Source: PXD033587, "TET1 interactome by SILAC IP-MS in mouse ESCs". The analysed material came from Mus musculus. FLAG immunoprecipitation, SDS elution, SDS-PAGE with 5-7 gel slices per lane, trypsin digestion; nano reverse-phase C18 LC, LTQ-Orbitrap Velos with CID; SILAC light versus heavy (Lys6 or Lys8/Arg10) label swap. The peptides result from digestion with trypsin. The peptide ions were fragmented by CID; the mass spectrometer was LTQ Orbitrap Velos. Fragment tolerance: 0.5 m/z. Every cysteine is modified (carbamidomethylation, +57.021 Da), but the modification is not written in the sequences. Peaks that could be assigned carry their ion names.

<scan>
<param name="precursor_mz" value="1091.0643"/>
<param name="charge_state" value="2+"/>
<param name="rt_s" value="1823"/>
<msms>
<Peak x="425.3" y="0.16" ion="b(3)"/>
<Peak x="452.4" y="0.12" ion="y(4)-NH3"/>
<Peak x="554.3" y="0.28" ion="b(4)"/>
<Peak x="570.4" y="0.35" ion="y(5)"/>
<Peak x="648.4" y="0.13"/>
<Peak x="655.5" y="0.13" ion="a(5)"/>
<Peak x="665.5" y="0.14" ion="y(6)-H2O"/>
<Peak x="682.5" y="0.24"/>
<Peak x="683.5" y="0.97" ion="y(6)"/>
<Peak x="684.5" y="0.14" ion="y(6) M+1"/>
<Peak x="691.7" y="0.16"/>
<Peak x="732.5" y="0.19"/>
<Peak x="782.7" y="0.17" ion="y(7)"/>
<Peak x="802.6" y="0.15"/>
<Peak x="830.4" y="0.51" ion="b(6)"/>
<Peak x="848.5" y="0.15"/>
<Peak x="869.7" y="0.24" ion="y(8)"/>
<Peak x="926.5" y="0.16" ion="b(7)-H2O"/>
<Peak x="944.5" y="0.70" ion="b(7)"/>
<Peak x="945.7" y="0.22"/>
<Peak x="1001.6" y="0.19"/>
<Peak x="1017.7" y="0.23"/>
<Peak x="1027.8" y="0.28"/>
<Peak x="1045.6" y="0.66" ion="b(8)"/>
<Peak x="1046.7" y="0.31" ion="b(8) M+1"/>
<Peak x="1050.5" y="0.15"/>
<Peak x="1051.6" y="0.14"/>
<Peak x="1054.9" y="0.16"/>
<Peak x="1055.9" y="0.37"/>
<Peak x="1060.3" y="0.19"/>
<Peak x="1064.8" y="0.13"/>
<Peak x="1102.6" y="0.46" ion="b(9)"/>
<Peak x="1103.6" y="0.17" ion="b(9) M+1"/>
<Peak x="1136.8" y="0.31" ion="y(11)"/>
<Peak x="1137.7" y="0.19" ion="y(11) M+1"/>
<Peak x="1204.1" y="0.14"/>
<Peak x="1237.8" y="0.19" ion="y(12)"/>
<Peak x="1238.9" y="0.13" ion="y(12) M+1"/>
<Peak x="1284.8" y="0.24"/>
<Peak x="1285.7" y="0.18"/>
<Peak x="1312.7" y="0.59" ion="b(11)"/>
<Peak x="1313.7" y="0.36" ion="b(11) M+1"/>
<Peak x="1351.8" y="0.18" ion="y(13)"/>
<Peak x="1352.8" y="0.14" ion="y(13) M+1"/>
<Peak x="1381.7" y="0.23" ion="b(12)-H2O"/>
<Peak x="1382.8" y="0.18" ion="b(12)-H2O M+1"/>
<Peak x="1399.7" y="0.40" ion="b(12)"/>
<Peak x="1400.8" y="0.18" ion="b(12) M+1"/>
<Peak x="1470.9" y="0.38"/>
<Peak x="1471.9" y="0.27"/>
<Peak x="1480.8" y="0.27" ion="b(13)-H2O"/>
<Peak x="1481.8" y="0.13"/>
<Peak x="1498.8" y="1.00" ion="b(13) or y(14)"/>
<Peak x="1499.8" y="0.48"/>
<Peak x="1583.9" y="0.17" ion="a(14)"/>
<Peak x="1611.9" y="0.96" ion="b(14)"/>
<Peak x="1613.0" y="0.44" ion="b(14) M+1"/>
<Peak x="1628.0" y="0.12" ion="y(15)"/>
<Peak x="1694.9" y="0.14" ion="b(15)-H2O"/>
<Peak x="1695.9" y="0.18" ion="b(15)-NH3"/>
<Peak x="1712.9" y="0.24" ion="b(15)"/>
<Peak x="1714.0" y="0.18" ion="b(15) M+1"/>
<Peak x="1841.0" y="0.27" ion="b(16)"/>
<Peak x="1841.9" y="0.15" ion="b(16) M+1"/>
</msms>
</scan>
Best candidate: R[Label:13C(6)15N(4)]EEEEFNTGPLSVLTQSVK[Label:13C(6)15N(2)], probability 99%
Chemical formula: C81[13C]12H151N19[15N]6O34
Mass error: +2.8 ppm
Bonds covered: 12 of 18
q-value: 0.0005
Precursor neutral mass: 2180.114 Da
Order taken from the database: R1-E3, E5-F6, P10-L11, S17-K19